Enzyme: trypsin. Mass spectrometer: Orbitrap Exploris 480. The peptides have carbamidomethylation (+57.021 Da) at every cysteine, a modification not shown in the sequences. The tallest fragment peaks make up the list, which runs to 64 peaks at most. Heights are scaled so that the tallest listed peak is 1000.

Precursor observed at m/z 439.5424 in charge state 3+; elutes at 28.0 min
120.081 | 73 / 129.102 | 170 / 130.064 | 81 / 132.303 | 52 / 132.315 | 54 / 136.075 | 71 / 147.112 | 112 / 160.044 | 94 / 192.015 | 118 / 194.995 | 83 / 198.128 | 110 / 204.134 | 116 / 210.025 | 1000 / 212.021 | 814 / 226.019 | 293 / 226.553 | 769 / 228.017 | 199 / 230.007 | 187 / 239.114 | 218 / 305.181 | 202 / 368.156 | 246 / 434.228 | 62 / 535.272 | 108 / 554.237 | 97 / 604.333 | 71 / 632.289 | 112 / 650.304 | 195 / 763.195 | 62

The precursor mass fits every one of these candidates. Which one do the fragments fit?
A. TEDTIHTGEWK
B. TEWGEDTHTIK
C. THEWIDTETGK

C
Matches among the b and y ions: 1 for A, 1 for B and 9 for C.

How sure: very strong
Identified fragments:
147.112 → y1
204.134 → y2
305.181 → y3
434.228 → y4
535.272 → y5
650.304 → y6
239.114 → b2
368.156 → b3
554.237 → b4
129.102 → y1-H2O
632.289 → y6-H2O